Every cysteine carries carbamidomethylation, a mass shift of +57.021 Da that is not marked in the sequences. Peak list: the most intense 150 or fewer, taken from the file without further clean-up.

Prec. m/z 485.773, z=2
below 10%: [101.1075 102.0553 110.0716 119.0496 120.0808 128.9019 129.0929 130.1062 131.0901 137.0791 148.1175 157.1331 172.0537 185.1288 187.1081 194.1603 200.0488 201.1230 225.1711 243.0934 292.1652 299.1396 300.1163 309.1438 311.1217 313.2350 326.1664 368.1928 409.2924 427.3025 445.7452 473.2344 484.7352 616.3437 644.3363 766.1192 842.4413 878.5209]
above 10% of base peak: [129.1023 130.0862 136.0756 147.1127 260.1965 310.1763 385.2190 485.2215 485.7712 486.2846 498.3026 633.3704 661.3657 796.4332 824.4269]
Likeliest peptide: KM[Dioxidation]LKQYK
Match confidence: uncertain
Other candidates: RLDLYYK - outside chance
Precursor neutral mass: 969.531 Da
Assigned peaks, taking the likeliest candidate:
* 147.1127 = y(1)
* 310.1763 = y(2)
* 842.4413 = y(6)
* 661.3657 = b(5)
* 824.4269 = b(6)
* 129.1023 = y(1)-H2O
* 130.0862 = y(1)-NH3
* 292.1652 = y(2)-H2O
* 644.3363 = b(5)-NH3
* 101.1075 = a(1)
* 633.3704 = a(5)
* 796.4332 = a(6)
* 485.7712 = precursor²⁺
* 136.0756 = Y immonium
* 130.1062 = y(1)-H2O M+1
* 131.0901 = y(1)-NH3 M+1
* 137.0791 = Y immonium M+1
* 148.1175 = y(1) M+1

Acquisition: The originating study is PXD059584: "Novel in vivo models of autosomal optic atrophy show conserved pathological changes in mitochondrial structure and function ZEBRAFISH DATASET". Sample: Danio rerio. Conditions of this sample: material: larval heads. The sample was digested using trypsin. MS instrument: Q Exactive. Where isotope peaks gave a fragment's charge, it was converted to its singly charged m/z.